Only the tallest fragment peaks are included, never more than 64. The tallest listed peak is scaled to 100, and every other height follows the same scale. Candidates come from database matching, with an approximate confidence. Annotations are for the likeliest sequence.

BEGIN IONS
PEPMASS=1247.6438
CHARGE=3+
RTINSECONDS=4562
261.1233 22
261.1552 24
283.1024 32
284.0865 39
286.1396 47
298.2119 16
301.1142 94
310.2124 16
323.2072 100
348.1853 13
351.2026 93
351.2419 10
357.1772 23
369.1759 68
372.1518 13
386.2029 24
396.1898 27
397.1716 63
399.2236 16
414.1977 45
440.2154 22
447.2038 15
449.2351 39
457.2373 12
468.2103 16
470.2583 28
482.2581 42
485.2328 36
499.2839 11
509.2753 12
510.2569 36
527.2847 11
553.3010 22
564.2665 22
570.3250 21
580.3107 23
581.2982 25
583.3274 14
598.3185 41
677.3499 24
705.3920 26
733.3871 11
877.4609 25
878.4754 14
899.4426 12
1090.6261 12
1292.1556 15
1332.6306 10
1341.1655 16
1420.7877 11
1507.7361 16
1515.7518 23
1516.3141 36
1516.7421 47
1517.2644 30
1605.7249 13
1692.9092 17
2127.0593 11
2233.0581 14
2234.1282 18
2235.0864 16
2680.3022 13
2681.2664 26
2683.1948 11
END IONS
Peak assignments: no assignments
Top candidate: no reliable match
Measured neutral mass: 3739.910 Da

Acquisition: Proteolysis: trypsin. Ions fragmented via HCD.